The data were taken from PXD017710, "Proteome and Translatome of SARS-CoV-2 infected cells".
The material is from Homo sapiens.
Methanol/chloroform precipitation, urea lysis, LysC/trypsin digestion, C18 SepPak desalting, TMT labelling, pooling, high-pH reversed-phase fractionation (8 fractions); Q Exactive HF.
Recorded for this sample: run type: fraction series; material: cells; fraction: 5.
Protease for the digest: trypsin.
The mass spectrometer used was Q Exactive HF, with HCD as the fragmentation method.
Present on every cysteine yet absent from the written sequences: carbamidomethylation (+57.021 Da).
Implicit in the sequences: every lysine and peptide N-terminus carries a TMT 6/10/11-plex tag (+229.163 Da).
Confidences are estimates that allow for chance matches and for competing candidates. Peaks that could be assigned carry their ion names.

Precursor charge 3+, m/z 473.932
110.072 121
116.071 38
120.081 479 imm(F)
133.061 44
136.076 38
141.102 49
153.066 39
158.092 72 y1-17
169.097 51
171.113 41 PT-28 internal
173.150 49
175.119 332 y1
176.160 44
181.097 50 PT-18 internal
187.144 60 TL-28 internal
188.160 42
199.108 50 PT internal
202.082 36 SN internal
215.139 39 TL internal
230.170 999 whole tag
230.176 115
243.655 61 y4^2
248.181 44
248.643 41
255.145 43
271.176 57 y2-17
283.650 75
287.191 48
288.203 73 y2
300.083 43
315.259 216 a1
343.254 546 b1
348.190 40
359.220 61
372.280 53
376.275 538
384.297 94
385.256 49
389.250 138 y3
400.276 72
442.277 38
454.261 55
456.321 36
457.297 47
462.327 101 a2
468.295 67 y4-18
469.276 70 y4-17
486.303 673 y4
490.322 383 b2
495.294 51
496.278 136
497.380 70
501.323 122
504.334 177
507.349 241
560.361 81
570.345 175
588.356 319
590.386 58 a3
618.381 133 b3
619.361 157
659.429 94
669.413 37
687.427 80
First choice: LFQSNDPTLR 99%
Mods: only the fixed ones | Elemental formula: C60[13C]4H103N16[15N]O19 | Matched intensity: 56% | Bond coverage: 7 of 9 | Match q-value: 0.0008 | Source protein: Coatomer subunit gamma-1 (COPG1, Q9Y678) | Protein's organism: Homo sapiens | Residues whose order the peaks leave open: S4-D6